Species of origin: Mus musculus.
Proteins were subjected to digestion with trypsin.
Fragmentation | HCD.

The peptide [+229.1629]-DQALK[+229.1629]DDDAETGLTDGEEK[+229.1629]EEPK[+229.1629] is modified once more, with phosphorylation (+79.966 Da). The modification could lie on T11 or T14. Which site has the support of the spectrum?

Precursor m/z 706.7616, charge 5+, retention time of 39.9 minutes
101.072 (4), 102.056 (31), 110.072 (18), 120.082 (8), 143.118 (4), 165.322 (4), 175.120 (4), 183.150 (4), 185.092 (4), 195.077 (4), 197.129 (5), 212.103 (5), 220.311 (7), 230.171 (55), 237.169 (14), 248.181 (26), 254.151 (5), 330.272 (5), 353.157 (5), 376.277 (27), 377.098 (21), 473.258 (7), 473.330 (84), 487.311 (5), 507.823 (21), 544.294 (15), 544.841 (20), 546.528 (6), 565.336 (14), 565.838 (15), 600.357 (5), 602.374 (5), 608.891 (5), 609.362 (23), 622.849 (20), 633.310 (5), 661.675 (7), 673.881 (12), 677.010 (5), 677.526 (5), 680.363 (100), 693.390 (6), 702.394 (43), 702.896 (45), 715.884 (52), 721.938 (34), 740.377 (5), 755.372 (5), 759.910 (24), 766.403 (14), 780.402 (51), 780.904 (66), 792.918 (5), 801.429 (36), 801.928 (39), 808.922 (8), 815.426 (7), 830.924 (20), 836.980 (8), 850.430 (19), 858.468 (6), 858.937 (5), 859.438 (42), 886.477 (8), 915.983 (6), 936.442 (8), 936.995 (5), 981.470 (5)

The modification lies on T14, hence [+229.1629]-DQALK[+229.1629]DDDAETGLT[+79.9663]DGEEK[+229.1629]EEPK[+229.1629]. What is seen for b11^2 at 830.924, b12^2 at 859.438 and b13^2 at 915.983 fits T14 and does not fit T11.

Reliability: 0.98
Explained peaks:
| m/z | ion |
|---|---|
| 680.36 | b8^2 |
| 473.33 | y2 |
| 780.90 | b10^2 iso1 |
| 230.17 | intact tag |
| 715.88 | b9^2 |
| 780.40 | b10^2 |
| 702.90 | y8^2 iso1 |
| 702.39 | y8^2 |
| 859.44 | b12^2 |
| 801.93 | y10-H3PO4^2 iso1 |
| 801.43 | y10-H3PO4^2 |
| 102.06 | Imm-E |
| 376.28 | y1 |
| 759.91 | y9^2 |
| 609.36 | y6^2 |
| 507.82 | b5^2 |
| 830.92 | b11^2 |
| 622.85 | b7^2 |
| 544.84 | y5^2 |
| 850.43 | b12-H2O^2 |
| 544.29 | b3 |
| 565.84 | b6^2 iso1 |
| 237.17 | y2^2 |
| 565.34 | b6^2 |
| 673.88 | y7^2 |
| 886.48 | y12-H3PO4^2 |
| 473.26 | b2 |
| 693.39 | y8-H2O^2 |
| 915.98 | b13^2 |
| 600.36 | y6-H2O^2 |
| 602.37 | y3 |
| 937.00 | y13-H3PO4^2 |
| 487.31 | int. EK[+229.1629] |
| 101.07 | Imm-Q |